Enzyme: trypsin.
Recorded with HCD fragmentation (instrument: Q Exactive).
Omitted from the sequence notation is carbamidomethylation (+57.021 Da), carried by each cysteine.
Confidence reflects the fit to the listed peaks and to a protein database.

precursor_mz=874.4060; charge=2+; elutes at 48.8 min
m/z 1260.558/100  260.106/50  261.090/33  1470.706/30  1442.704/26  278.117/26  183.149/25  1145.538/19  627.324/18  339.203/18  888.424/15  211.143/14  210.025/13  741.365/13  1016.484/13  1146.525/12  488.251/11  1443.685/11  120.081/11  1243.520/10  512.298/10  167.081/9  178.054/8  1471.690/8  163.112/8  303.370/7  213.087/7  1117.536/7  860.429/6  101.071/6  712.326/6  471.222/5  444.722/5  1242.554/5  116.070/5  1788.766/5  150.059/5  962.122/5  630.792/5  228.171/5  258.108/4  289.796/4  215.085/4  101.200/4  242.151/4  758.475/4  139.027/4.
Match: RNLQDNFQEDPIQM
Reliability: 0.99
Other contenders: nothing close
Intensity explained: 80%
Backbone bonds with an ion: 9 of 13
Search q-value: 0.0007
Measured neutral mass: 1746.797 Da
Fragment ions: 150.059 [y1+]; 278.117 [y2+]; 488.251 [y4+]; 512.298 [b4+]; 627.324 [b5+]; 741.365 [b6+]; 888.424 [b7+]; 444.722 [b7++]; 1016.484 [b8+]; 1145.538 [b9+]; 1260.558 [b10+]; 630.792 [b10++]; 1470.706 [b12+]; 260.106 [y2-H2O+]; 261.090 [y2-NH3+]; 471.222 [y4-NH3+]; 1242.554 [b10-H2O+]; 1243.520 [b10-NH3+]; 1117.536 [a9+]; 1442.704 [a12+]; 183.149 [PI-CO internal]; 211.143 [PI internal]; 213.087 [DP internal]; 242.151 [LQ internal]; 258.108 [QE internal]; 339.203 [PIQ internal]; 101.071 [imm Q]; 120.081 [imm F]